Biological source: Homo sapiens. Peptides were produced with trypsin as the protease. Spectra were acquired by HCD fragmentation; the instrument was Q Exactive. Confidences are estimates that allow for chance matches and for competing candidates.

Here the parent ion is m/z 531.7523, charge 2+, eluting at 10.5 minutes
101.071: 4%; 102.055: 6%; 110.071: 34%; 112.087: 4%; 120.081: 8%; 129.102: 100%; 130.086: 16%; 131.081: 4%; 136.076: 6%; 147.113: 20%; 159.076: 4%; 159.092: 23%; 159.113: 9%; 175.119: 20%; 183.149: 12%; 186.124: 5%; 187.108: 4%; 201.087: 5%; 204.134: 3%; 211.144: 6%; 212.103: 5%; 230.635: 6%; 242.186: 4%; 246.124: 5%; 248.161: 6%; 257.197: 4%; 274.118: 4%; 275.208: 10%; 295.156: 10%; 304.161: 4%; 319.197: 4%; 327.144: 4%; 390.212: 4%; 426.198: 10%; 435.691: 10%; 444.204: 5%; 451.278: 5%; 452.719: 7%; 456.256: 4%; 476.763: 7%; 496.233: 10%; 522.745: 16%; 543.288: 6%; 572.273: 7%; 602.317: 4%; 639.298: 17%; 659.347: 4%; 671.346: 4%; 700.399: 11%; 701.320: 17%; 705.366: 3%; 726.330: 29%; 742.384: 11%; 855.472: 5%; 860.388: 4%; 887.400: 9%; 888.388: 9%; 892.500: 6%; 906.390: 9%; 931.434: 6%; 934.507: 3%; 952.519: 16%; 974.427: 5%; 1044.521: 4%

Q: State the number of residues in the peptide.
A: Peptide length = 8 residues.

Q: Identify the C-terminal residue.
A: Residue: arginine (R).

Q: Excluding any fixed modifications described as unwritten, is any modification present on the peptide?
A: None.

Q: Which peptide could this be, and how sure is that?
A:
* ASWEERER	98%

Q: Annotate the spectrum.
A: imm W 159.092, y1+ 175.119, y5-NH3+ 701.320, precursor-H2O++ 522.745, b7-H2O++ 435.691, y4++ 295.156, y7++ 496.233, b7+ 888.388, y6-NH3+ 887.400, y4-NH3+ 572.273, y6++ 452.719, imm E 102.055, y7-NH3+ 974.427, y6-NH3++ 444.204, imm R-NH3 112.087, b2+ 159.076, a7+ 860.388, a2+ 131.081, y2+ 304.161, b3-H2O+ 327.144

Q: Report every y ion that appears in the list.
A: y1, y2, y4, y6 and y7.

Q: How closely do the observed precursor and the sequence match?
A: theoretical_mz=531.7518; error=+1.0 ppm.

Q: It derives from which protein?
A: Nucleoprotein TPR (TPR, P12270), residues 1129 to 1136.